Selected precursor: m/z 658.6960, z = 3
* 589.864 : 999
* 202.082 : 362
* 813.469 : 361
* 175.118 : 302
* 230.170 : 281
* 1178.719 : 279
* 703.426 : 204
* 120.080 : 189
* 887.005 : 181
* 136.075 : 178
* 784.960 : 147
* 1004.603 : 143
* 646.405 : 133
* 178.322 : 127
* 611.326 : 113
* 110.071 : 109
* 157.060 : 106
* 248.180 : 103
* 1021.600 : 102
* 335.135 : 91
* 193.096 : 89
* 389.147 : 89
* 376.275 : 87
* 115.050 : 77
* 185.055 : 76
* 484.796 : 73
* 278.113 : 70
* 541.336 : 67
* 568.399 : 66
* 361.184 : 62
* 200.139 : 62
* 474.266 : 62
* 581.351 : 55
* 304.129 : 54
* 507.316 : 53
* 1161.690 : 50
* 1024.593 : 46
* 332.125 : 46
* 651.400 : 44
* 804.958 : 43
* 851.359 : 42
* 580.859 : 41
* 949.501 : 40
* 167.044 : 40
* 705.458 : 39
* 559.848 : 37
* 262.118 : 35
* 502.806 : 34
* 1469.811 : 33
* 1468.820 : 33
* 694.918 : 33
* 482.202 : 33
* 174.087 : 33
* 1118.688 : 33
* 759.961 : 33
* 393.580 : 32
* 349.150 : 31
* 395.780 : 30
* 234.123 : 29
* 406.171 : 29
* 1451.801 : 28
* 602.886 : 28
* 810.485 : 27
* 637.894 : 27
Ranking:
- SNFGYNIPLK(tmt)HLADR - confident
Calculated mass: 1973.0686 Da | Precursor error: -1.2 ppm | Intensity explained: 76% | Protein match: Proteasome subunit alpha type-3 (PSMA3, P25788) | Protein positions: 101-115 | Protein's organism: Homo sapiens | Precursor neutral mass: 1973.066 Da | Stretches of unproven order: S1-N2, A13-D14
Fragment annotation:
y(1)+: 175.118
y(3)+: 361.184
y(4)+: 474.266
y(5)+: 611.326
y(6)++: 484.796
y(7)++: 541.336
y(8)+: 1178.719
y(8)++: 589.864
y(9)++: 646.405
y(10)++: 703.426
y(11)++: 784.960
y(12)++: 813.469
y(13)++: 887.005
b(2)+: 202.082
b(3)+: 349.150
b(4)+: 406.171
y(8)-NH3+: 1161.690
y(8)-H2O++: 580.859
y(8)-NH3++: 581.351
y(9)-NH3++: 637.894
y(10)-NH3++: 694.918
y(12)-NH3++: 804.958
b(2)-NH3+: 185.055
b(3)-NH3+: 332.125
b(4)-NH3+: 389.147
a(2)+: 174.087
NF-CO internal: 234.123
NF internal: 262.118
YN internal: 278.113
GYN internal: 335.135
NFGY internal: 482.202
PLK(tmt) internal: 568.399
PLK(tmt)H internal: 705.458
immonium H: 110.071
immonium F: 120.080
immonium Y: 136.075
intact tag: 230.170

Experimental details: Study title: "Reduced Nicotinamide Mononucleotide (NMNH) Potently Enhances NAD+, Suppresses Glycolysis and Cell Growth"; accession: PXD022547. Biological source: Homo sapiens. Sample conditions: material: cultured cells. Enzyme used for proteolysis: trypsin. Fragmentation was carried out by HCD, with Orbitrap Fusion Lumos as the instrument.